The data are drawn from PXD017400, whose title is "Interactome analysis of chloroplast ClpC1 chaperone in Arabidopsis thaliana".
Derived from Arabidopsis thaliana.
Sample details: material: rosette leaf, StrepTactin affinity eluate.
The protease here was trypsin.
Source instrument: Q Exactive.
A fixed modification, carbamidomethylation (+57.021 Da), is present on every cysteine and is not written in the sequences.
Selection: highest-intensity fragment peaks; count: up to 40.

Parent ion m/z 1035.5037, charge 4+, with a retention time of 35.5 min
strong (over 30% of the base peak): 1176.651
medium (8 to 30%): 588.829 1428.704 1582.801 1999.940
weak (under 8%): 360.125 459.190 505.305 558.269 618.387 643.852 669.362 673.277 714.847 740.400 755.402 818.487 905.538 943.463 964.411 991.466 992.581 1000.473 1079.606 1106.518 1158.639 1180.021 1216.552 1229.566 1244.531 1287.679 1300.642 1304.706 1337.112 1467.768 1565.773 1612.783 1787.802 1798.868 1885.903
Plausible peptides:
* LVAGEQAATSEKDQPSWSNPDM[Oxidation]VVDYQPSSSSLITIGSK (very strong)
PTMs: oxidation on M22 | Theoretical neutral mass: 4137.9688 Da | Intensity explained: 90% | From protein: (thale cress) hypothetical protein (At3g29240, A0A384KBC8)
Peak labels: 1176.651 (y(12)+), 1999.940 (b(19)+), 1428.704 (b(14)+), 1582.801 (y(15)+), 588.829 (y(12)++), 1180.021 (b(22)++), 1079.606 (y(11)+), 1798.868 (b(17)+), 1287.679 (y(13)-NH3+), 1000.473 (b(19)++), 1304.706 (y(13)+), 360.125 (int(PDM[Oxidation])), 1885.903 (b(18)+), 505.305 (y(5)+), 992.581 (y(10)+), 1106.518 (b(21)++), 1467.768 (y(14)+), 991.466 (b(19)-H2O++), 1158.639 (y(12)-H2O+), 1229.566 (b(23)++), 1565.773 (y(15)-NH3+), 905.538 (y(9)+), 943.463 (b(18)++), 1612.783 (b(16)+), 459.190 (int(PDM[Oxidation]V)), 643.852 (y(13)-H2O++), 714.847 (b(14)++), 618.387 (y(6)+), 669.362 (b(7)+), 818.487 (y(8)+), 1300.642 (b(13)+), 740.400 (b(8)+)